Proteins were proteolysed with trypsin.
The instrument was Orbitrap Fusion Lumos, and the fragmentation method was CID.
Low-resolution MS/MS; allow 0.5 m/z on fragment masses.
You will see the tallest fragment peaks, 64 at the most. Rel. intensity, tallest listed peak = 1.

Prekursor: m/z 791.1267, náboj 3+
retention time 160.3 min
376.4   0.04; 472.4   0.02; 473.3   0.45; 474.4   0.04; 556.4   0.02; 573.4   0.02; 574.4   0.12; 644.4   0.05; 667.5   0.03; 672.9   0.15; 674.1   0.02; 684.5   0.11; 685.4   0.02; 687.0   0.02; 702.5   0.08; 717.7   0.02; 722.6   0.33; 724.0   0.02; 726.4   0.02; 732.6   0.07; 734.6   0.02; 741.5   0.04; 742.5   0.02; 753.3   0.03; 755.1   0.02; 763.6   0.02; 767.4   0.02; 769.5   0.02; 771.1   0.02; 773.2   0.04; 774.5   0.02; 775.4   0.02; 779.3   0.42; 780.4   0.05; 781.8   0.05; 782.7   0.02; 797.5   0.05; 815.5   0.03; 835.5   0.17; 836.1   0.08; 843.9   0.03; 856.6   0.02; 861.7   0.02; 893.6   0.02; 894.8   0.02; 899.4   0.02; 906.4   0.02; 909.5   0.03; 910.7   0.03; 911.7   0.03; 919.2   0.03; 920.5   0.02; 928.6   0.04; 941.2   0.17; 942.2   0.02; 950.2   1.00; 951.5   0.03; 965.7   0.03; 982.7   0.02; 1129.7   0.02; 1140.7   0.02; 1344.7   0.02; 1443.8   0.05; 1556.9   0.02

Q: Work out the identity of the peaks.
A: 376.4 = y1+, 473.3 = y2+, 574.4 = y3+, 702.5 = y4+, 815.5 = y5+, 928.6 = y6+, 835.5 = b5+, 644.4 = b9++, 1344.7 = b10+, 672.9 = b10++, 1443.8 = b11+, 722.6 = b11++, 1556.9 = b12+, 779.3 = b12++, 950.2 = b15++, 684.5 = y4-H2O+, 797.5 = y5-H2O+, 941.2 = b15-H2O++, 474.4 = y2+ isotope

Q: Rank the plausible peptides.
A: [TMT6plex]-LLYDTFSAFGVILQTPK[TMT6plex] (0.99)

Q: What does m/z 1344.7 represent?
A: m/z 1344.7 is assigned as b10+, that is, the first 10 residues (LLYDTFSAFG), charge 1+.

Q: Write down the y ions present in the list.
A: y1, y2, y3, y4, y5 and y6.